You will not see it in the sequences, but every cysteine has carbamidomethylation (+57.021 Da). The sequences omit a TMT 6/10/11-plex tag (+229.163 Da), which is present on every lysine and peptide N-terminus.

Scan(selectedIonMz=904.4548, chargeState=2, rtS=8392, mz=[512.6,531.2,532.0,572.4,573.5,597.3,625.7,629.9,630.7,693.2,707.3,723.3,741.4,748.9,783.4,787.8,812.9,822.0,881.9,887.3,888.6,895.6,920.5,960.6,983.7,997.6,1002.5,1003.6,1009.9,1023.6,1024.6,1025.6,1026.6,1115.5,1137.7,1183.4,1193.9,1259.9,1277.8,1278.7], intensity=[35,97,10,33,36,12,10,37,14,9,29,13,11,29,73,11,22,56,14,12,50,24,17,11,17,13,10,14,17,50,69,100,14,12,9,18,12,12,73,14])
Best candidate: WDPLFHPAGYTQF [99%]
Theoretical neutral mass: 1806.8932 Da | Precursor error: +1.0 ppm | From protein: Uncharacterized protein (PAPYR_7833, A0ABQ8UBZ2) | Observed mass: 1806.895 Da
What each peak is:
mz,ion
531.2,b(2)
532.0,b(2) isotope
597.3,y(5)-H2O
741.4,b(4)
783.4,y(7)
822.0,b(12)++
888.6,b(5)
895.6,precursor-H2O++
920.5,y(8)
997.6,a(6)
1025.6,b(6)
1026.6,b(6) isotope
1277.8,y(11)
1278.7,y(11) isotope

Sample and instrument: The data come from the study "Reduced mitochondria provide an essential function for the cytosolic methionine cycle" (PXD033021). Sample organism: Paratrimastix pyriformis. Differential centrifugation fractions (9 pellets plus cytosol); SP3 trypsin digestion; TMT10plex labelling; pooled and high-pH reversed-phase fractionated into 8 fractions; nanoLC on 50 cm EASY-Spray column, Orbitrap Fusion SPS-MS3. Experimental condition: material: cells; tmt channels: differential centrifugation subcellular fractions (LOPIT). Digestion: trypsin. The mass spectrometer used was Orbitrap Fusion, with CID as the fragmentation method. Low-resolution MS/MS; allow 0.5 m/z on fragment masses.